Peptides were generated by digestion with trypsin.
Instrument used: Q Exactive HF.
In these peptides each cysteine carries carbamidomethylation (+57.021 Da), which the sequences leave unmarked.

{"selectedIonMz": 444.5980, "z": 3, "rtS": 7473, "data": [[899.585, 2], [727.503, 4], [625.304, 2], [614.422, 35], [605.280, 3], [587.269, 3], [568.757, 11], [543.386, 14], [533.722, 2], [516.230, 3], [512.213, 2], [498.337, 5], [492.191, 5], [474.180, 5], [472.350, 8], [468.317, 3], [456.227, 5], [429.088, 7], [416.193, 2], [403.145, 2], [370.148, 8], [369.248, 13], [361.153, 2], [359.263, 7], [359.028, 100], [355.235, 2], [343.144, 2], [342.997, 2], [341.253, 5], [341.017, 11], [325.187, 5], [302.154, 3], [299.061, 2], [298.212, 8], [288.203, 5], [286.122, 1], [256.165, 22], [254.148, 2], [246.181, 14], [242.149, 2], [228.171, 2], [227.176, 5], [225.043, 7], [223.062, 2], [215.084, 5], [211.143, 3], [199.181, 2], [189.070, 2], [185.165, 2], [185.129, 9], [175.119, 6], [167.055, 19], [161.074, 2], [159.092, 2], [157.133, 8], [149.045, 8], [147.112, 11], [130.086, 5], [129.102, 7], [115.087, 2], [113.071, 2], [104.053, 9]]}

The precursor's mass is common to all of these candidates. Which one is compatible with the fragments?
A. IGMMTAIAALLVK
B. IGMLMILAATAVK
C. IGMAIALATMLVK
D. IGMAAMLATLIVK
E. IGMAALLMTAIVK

A, namely IGMMTAIAALLVK.

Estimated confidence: 99%
Peak labels: imm(M) (104.053); y1-H2O (129.102); y1-NH3 (130.086); y1 (147.112); y2-H2O (228.171); y2 (246.181); AIA internal (256.165); ALL internal (298.212); b3 (302.154); y3-H2O (341.253); y3 (359.263); IAAL internal (369.248); y4 (472.350); b5-H2O (516.230); y5 (543.386); b6-H2O (587.269); b6 (605.280); y6 (614.422); y7 (727.503); y9 (899.585)